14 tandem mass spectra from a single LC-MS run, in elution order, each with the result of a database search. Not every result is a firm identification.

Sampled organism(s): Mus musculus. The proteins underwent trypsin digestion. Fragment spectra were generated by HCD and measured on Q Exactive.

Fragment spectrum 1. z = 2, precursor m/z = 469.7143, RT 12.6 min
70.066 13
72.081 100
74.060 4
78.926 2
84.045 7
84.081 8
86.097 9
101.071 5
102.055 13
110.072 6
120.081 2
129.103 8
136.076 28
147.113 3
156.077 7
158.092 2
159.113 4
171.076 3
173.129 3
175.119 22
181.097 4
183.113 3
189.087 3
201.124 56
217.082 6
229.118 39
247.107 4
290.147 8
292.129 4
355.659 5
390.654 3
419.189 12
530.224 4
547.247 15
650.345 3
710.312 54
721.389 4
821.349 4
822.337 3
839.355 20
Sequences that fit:
* VEYQEDR (0.99)
Intensity explained: 79%; Source protein: Adenylyl cyclase-associated protein 2 (Cap2, Q9CYT6); Position in protein: 333-339; Species: Mus musculus
Interpreted peaks:
70.066 13 none
72.081 100 immonium V
74.060 4 none
78.926 2 none
84.045 7 immonium E-H2O
84.081 8 none
86.097 9 none
101.071 5 immonium Q
102.055 13 immonium E
110.072 6 none
120.081 2 none
129.103 8 none
136.076 28 immonium Y
147.113 3 none
156.077 7 none
158.092 2 y1-NH3
159.113 4 none
171.076 3 none
173.129 3 none
175.119 22 y1
181.097 4 none
183.113 3 none
189.087 3 none
201.124 56 a2
217.082 6 none
229.118 39 b2
247.107 4 none
290.147 8 y2
292.129 4 int. YQ
355.659 5 y5++
390.654 3 none
419.189 12 y3
530.224 4 y4-NH3
547.247 15 y4
650.345 3 none
710.312 54 y5
721.389 4 none
821.349 4 y6-H2O
822.337 3 none
839.355 20 y6

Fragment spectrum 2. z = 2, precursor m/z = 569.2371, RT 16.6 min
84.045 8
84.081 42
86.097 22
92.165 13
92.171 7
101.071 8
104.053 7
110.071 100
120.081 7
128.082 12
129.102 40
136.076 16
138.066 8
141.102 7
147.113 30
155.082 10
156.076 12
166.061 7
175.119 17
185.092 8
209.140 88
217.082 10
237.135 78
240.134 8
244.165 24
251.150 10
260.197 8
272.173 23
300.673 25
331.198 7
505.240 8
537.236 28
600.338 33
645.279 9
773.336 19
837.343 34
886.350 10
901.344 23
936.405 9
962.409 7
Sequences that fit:
* HVSSEEM[Oxidation]M[Oxidation]R (0.85)
Intensity explained: 47%
Interpreted peaks:
84.045 8 immonium E-H2O
84.081 42 none
86.097 22 none
92.165 13 none
92.171 7 none
101.071 8 none
104.053 7 immonium M
110.071 100 immonium H
120.081 7 none
128.082 12 none
129.102 40 none
136.076 16 none
138.066 8 none
141.102 7 none
147.113 30 none
155.082 10 none
156.076 12 none
166.061 7 none
175.119 17 y1
185.092 8 none
209.140 88 a2
217.082 10 none
237.135 78 b2
240.134 8 none
244.165 24 none
251.150 10 none
260.197 8 none
272.173 23 none
300.673 25 none
331.198 7 none
505.240 8 none
537.236 28 precursor-CH4SO++
600.338 33 none
645.279 9 none
773.336 19 none
837.343 34 y7-CH4SO
886.350 10 none
901.344 23 y7
936.405 9 y8-CH4SO
962.409 7 none

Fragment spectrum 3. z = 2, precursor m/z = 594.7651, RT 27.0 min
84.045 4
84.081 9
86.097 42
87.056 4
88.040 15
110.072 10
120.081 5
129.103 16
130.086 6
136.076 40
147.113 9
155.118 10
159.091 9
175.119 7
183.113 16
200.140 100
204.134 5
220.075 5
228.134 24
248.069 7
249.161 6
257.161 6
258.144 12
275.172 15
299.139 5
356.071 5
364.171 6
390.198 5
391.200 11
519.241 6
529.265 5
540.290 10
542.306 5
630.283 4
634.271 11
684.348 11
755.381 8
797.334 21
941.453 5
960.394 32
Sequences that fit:
* C[Carbamidomethyl]SWAGSPGPGGR (0.90)
Intensity explained: 12%; Source protein: MAP7 domain-containing protein 2 (Map7d2, A2AG50); Position in protein: 169-180; Species: Mus musculus
Interpreted peaks:
84.045 4 none
84.081 9 none
86.097 42 none
87.056 4 none
88.040 15 none
110.072 10 none
120.081 5 none
129.103 16 none
130.086 6 none
136.076 40 none
147.113 9 none
155.118 10 none
159.091 9 immonium W
175.119 7 y1
183.113 16 none
200.140 100 none
204.134 5 none
220.075 5 a2
228.134 24 none
248.069 7 b2
249.161 6 none
257.161 6 none
258.144 12 none
275.172 15 none
299.139 5 none
356.071 5 none
364.171 6 none
390.198 5 none
391.200 11 none
519.241 6 none
529.265 5 none
540.290 10 y6
542.306 5 none
630.283 4 none
634.271 11 none
684.348 11 y8
755.381 8 y9
797.334 21 none
941.453 5 y10
960.394 32 none
Looks chimeric with: NLYYDEDQK, charge 2, m/z 594.26; its peaks: 147.113 -> y1; 228.134 -> b2; 275.172 -> y2; 390.198 -> y3; 391.200 -> b3; 519.241 -> y4; 634.271 -> y5; 797.334 -> y6; 960.394 -> y7

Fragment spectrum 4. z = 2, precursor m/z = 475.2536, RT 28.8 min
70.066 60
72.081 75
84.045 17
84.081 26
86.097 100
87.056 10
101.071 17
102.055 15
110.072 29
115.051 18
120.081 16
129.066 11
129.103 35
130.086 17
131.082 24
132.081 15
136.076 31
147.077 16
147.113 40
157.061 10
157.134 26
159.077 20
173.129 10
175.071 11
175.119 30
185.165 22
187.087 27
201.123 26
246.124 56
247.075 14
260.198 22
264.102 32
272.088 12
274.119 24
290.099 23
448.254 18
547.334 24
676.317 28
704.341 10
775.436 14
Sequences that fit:
* SSDIVSSVR (0.99)
Intensity explained: 33%; Source protein: GTPase-activating protein and VPS9 domain-containing protein 1 (Gapvd1, Q6PAR5); Position in protein: 902-910; Species: Mus musculus
Interpreted peaks:
70.066 60 none
72.081 75 immonium V
84.045 17 none
84.081 26 none
86.097 100 immonium L/I
87.056 10 none
101.071 17 none
102.055 15 none
110.072 29 none
115.051 18 none
120.081 16 none
129.066 11 none
129.103 35 none
130.086 17 none
131.082 24 none
132.081 15 none
136.076 31 none
147.077 16 a2
147.113 40 none
157.061 10 b2-H2O
157.134 26 none
159.077 20 none
173.129 10 none
175.071 11 b2
175.119 30 y1
185.165 22 none
187.087 27 none
201.123 26 none
246.124 56 none
247.075 14 none
260.198 22 none
264.102 32 none
272.088 12 b3-H2O
274.119 24 none
290.099 23 b3
448.254 18 y4
547.334 24 none
676.317 28 b7
704.341 10 none
775.436 14 y7

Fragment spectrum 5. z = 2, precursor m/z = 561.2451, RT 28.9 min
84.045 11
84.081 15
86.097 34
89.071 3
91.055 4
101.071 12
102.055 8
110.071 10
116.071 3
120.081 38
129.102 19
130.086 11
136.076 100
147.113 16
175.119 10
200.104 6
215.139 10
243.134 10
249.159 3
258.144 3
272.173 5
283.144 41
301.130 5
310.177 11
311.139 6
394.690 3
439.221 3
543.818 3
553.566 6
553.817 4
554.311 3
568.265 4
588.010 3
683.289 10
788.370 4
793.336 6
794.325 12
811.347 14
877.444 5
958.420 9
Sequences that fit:
* YFQDEEYK (0.99)
Intensity explained: 72%; Source protein: Synaptic vesicle glycoprotein 2B (Sv2b, Q8BG39); Position in protein: 417-424; Species: Mus musculus
Interpreted peaks:
84.045 11 immonium E-H2O
84.081 15 immonium K-NH3
86.097 34 none
89.071 3 none
91.055 4 none
101.071 12 immonium Q
102.055 8 immonium E
110.071 10 none
116.071 3 none
120.081 38 immonium F
129.102 19 y1-H2O
130.086 11 y1-NH3
136.076 100 immonium Y
147.113 16 y1
175.119 10 none
200.104 6 none
215.139 10 none
243.134 10 none
249.159 3 none
258.144 3 none
272.173 5 none
283.144 41 a2
301.130 5 none
310.177 11 y2
311.139 6 b2
394.690 3 none
439.221 3 y3
543.818 3 none
553.566 6 none
553.817 4 none
554.311 3 none
568.265 4 y4
588.010 3 none
683.289 10 y5
788.370 4 none
793.336 6 y6-H2O
794.325 12 y6-NH3
811.347 14 y6
877.444 5 none
958.420 9 y7

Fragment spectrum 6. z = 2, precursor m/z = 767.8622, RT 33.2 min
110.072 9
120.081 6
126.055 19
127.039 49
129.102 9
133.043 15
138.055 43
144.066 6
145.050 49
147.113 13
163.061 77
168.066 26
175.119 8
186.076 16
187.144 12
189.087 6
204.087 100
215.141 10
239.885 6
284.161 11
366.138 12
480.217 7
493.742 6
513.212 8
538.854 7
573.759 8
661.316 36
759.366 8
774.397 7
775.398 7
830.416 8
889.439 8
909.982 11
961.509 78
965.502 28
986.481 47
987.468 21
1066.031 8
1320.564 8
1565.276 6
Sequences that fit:
* LTSSC[Carbamidomethyl]PDLPSQSDK (0.99)
Intensity explained: 23%; Source protein: Syntaxin-17 (Stx17, Q9D0I4); Position in protein: 285-298; Species: Mus musculus
Interpreted peaks:
110.072 9 none
120.081 6 none
126.055 19 none
127.039 49 none
129.102 9 y1-H2O
133.043 15 immonium C(cam)
138.055 43 none
144.066 6 none
145.050 49 none
147.113 13 y1
163.061 77 none
168.066 26 none
175.119 8 none
186.076 16 none
187.144 12 a2
189.087 6 none
204.087 100 none
215.141 10 b2
239.885 6 none
284.161 11 b3-H2O
366.138 12 none
480.217 7 none
493.742 6 y9++
513.212 8 none
538.854 7 none
573.759 8 y10++
661.316 36 y6
759.366 8 none
774.397 7 y7
775.398 7 none
830.416 8 none
889.439 8 y8
909.982 11 none
961.509 78 none
965.502 28 none
986.481 47 y9
987.468 21 none
1066.031 8 none
1320.564 8 y12
1565.276 6 none

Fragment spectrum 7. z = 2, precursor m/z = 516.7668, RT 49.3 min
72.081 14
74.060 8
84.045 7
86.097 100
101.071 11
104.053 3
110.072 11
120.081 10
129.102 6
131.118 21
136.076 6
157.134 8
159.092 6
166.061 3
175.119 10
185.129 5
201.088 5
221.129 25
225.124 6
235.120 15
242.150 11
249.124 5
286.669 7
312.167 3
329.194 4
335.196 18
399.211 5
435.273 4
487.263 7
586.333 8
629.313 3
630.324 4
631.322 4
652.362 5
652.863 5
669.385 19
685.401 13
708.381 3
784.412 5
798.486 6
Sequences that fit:
* TFDPHFLR (0.99)
Intensity explained: 58%; Source protein: Myelin-oligodendrocyte glycoprotein (Mog, Q61885); Position in protein: 195-202; Species: Mus musculus
Interpreted peaks:
72.081 14 none
74.060 8 a1
84.045 7 none
86.097 100 immonium L/I
101.071 11 none
104.053 3 none
110.072 11 immonium H
120.081 10 immonium F
129.102 6 none
131.118 21 none
136.076 6 none
157.134 8 none
159.092 6 none
166.061 3 none
175.119 10 y1
185.129 5 none
201.088 5 none
221.129 25 a2
225.124 6 none
235.120 15 int. PH
242.150 11 none
249.124 5 b2
286.669 7 y4++
312.167 3 none
329.194 4 none
335.196 18 y5++
399.211 5 none
435.273 4 y3
487.263 7 none
586.333 8 none
629.313 3 none
630.324 4 none
631.322 4 none
652.362 5 y5-NH3
652.863 5 none
669.385 19 y5
685.401 13 none
708.381 3 none
784.412 5 y6
798.486 6 none
Looks chimeric with: LQAEAPHIVVGTPGR, charge 3, m/z 515.63; its peaks: 242.150 -> b2; 329.194 -> y3; 487.263 -> y5; 586.333 -> y6; 685.401 -> y7; 798.486 -> y8

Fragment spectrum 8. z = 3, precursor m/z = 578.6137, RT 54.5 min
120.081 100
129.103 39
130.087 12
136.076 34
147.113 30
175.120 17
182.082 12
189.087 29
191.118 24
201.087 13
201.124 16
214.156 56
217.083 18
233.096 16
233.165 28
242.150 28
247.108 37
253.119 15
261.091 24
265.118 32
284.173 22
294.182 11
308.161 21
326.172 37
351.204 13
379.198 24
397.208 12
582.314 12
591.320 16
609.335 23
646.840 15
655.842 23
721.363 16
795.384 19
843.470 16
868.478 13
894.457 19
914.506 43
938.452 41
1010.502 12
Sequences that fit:
* EYMEEAIMKPLDHK (0.99)
Intensity explained: 33%; Source protein: 6-pyruvoyl tetrahydrobiopterin synthase (Pts, Q9R1Z7); Position in protein: 77-90; Species: Mus musculus
Interpreted peaks:
120.081 100 none
129.103 39 y1-H2O
130.087 12 y1-NH3
136.076 34 immonium Y
147.113 30 y1
175.120 17 none
182.082 12 none
189.087 29 none
191.118 24 none
201.087 13 none
201.124 16 none
214.156 56 none
217.083 18 none
233.096 16 none
233.165 28 none
242.150 28 none
247.108 37 none
253.119 15 none
261.091 24 none
265.118 32 a2
284.173 22 y2
294.182 11 none
308.161 21 none
326.172 37 int. PLD
351.204 13 none
379.198 24 none
397.208 12 none
582.314 12 y10-H2O++
591.320 16 y10++
609.335 23 y5
646.840 15 y11-H2O++
655.842 23 y11++
721.363 16 y12++
795.384 19 none
843.470 16 none
868.478 13 y7
894.457 19 none
914.506 43 none
938.452 41 none
1010.502 12 none

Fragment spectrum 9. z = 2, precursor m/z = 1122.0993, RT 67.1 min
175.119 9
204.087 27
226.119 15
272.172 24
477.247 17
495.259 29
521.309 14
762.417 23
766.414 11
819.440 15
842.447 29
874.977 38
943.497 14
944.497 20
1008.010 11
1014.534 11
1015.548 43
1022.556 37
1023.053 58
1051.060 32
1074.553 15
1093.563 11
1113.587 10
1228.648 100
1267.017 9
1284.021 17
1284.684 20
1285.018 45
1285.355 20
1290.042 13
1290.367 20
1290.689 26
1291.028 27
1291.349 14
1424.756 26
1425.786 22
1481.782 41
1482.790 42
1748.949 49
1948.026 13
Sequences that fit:
* AAGPPTPGLGPVPGPGPGPGPGSVPR (0.90)
Intensity explained: 64%; Source protein: Protein bassoon (Bsn, O88737); Position in protein: 50-75; Species: Mus musculus
Interpreted peaks:
175.119 9 y1
204.087 27 none
226.119 15 int. AGP
272.172 24 y2
477.247 17 b6-H2O
495.259 29 b6
521.309 14 int. PGLGPV
762.417 23 b9
766.414 11 y8
819.440 15 b10
842.447 29 none
874.977 38 y20++
943.497 14 none
944.497 20 none
1008.010 11 none
1014.534 11 none
1015.548 43 b12
1022.556 37 y23++
1023.053 58 y23++ isotope
1051.060 32 y24++
1074.553 15 y12
1093.563 11 none
1113.587 10 precursor-NH3++
1228.648 100 y14
1267.017 9 none
1284.021 17 none
1284.684 20 none
1285.018 45 none
1285.355 20 none
1290.042 13 none
1290.367 20 none
1290.689 26 none
1291.028 27 none
1291.349 14 none
1424.756 26 y16
1425.786 22 none
1481.782 41 y17
1482.790 42 y17 isotope
1748.949 49 y20
1948.026 13 none

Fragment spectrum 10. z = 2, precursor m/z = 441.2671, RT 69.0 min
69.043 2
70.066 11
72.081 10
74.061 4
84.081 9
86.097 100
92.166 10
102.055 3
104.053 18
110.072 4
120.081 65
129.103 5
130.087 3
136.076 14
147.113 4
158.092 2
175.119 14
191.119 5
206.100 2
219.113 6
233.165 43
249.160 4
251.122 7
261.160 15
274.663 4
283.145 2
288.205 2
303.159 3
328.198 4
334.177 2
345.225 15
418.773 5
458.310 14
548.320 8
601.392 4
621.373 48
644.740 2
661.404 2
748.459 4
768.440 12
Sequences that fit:
* IFYIGLR (0.50)
* LFYLGIR (0.50)
Interpreted peaks, taking the likeliest candidate:
69.043 2 none
70.066 11 none
72.081 10 none
74.061 4 none
84.081 9 none
86.097 100 immonium L/I
92.166 10 none
102.055 3 none
104.053 18 none
110.072 4 none
120.081 65 immonium F
129.103 5 none
130.087 3 none
136.076 14 immonium Y
147.113 4 none
158.092 2 y1-NH3
175.119 14 y1
191.119 5 none
206.100 2 none
219.113 6 none
233.165 43 a2
249.160 4 none
251.122 7 none
261.160 15 b2
274.663 4 none
283.145 2 none
288.205 2 y2
303.159 3 none
328.198 4 y3-NH3
334.177 2 int. YIG
345.225 15 y3
418.773 5 none
458.310 14 y4
548.320 8 none
601.392 4 none
621.373 48 y5
644.740 2 none
661.404 2 none
748.459 4 none
768.440 12 y6

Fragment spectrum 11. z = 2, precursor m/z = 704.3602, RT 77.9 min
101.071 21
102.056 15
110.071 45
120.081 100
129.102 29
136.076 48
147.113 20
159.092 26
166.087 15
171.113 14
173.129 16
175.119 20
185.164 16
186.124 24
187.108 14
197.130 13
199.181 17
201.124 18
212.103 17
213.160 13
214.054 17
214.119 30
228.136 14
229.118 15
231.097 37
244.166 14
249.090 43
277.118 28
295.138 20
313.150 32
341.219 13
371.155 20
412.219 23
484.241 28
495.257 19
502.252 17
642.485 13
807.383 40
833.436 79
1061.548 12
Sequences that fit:
* TM[Oxidation]VNLPVMSPFR (0.90)
Intensity explained: 24%; Source protein: Inositol-trisphosphate 3-kinase A (Itpka, Q8R071); Position in protein: 170-181; Species: Mus musculus
Interpreted peaks:
101.071 21 none
102.056 15 none
110.071 45 none
120.081 100 immonium F
129.102 29 none
136.076 48 none
147.113 20 none
159.092 26 none
166.087 15 none
171.113 14 none
173.129 16 none
175.119 20 y1
185.164 16 none
186.124 24 none
187.108 14 none
197.130 13 none
199.181 17 none
201.124 18 none
212.103 17 none
213.160 13 none
214.054 17 none
214.119 30 none
228.136 14 none
229.118 15 none
231.097 37 none
244.166 14 none
249.090 43 b2
277.118 28 none
295.138 20 none
313.150 32 none
341.219 13 none
371.155 20 none
412.219 23 none
484.241 28 none
495.257 19 none
502.252 17 none
642.485 13 none
807.383 40 none
833.436 79 y7
1061.548 12 none

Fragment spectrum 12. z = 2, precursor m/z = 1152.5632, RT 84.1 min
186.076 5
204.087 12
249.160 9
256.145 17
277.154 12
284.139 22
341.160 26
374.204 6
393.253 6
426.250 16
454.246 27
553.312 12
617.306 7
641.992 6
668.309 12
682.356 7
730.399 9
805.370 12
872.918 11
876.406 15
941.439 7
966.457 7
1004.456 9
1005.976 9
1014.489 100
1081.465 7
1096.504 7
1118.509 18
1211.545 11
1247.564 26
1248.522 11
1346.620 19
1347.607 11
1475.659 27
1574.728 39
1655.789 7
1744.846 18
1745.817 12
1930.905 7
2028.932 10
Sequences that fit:
* LYPWGIVEVENQAHC[Carbamidomethyl]DFVK (0.99)
Intensity explained: 79%
Interpreted peaks:
186.076 5 none
204.087 12 none
249.160 9 a2
256.145 17 int. PW-CO
277.154 12 b2
284.139 22 int. PW
341.160 26 int. PWG
374.204 6 b3
393.253 6 y3
426.250 16 none
454.246 27 int. PWGI
553.312 12 int. PWGIV
617.306 7 b5
641.992 6 none
668.309 12 y5
682.356 7 int. PWGIVE
730.399 9 b6
805.370 12 y6
872.918 11 y15++
876.406 15 y7
941.439 7 none
966.457 7 none
1004.456 9 y8
1005.976 9 y17-NH3++
1014.489 100 y17++
1081.465 7 none
1096.504 7 none
1118.509 18 y9
1211.545 11 none
1247.564 26 y10
1248.522 11 none
1346.620 19 y11
1347.607 11 none
1475.659 27 y12
1574.728 39 y13
1655.789 7 none
1744.846 18 y15
1745.817 12 none
1930.905 7 y16
2028.932 10 none

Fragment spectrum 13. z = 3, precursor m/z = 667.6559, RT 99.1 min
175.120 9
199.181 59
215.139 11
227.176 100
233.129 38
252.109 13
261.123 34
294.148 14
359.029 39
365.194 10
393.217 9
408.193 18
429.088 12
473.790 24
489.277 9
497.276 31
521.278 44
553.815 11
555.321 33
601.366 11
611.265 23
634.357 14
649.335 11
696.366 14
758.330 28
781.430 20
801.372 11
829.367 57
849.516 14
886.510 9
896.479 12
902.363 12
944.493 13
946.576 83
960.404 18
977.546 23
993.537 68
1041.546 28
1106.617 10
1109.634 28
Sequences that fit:
* HNIMDFAMPYFIQVM[Oxidation]K (0.99)
Intensity explained: 35%
Interpreted peaks:
175.120 9 none
199.181 59 none
215.139 11 none
227.176 100 none
233.129 38 none
252.109 13 b2
261.123 34 none
294.148 14 y2
359.029 39 none
365.194 10 b3
393.217 9 y3
408.193 18 int. PYF
429.088 12 none
473.790 24 none
489.277 9 none
497.276 31 none
521.278 44 y4
553.815 11 none
555.321 33 none
601.366 11 none
611.265 23 b5
634.357 14 y5
649.335 11 int. PYFIQ
696.366 14 none
758.330 28 b6
781.430 20 y6
801.372 11 a7
829.367 57 b7
849.516 14 none
886.510 9 none
896.479 12 none
902.363 12 none
944.493 13 y7
946.576 83 none
960.404 18 b8
977.546 23 y8-CH4SO
993.537 68 none
1041.546 28 y8
1106.617 10 none
1109.634 28 none

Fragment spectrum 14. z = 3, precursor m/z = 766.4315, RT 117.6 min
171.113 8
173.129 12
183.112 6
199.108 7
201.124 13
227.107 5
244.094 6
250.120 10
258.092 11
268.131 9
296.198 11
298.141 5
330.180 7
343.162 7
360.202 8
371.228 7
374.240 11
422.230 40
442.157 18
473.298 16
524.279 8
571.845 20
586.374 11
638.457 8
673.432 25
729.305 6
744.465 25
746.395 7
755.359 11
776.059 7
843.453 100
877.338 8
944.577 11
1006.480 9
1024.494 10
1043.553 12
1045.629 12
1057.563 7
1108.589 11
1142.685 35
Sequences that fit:
* LSIPDNDLSSLPTSIASLVNLK (0.90)
Intensity explained: 42%; Source protein: Leucine-rich repeat-containing protein 7 (Lrrc7, Q80TE7); Position in protein: 74-95; Species: Mus musculus
Interpreted peaks:
171.113 8 none
173.129 12 a2
183.112 6 b2-H2O
199.108 7 none
201.124 13 b2
227.107 5 none
244.094 6 none
250.120 10 none
258.092 11 none
268.131 9 none
296.198 11 b3-H2O
298.141 5 none
330.180 7 none
343.162 7 int. NDL
360.202 8 none
371.228 7 int. ASLV
374.240 11 y3
422.230 40 none
442.157 18 int. PDND
473.298 16 none
524.279 8 none
571.845 20 y11++
586.374 11 none
638.457 8 none
673.432 25 y6
729.305 6 none
744.465 25 y7
746.395 7 none
755.359 11 b7
776.059 7 none
843.453 100 none
877.338 8 none
944.577 11 y9
1006.480 9 none
1024.494 10 b10-H2O
1043.553 12 none
1045.629 12 y10
1057.563 7 none
1108.589 11 none
1142.685 35 y11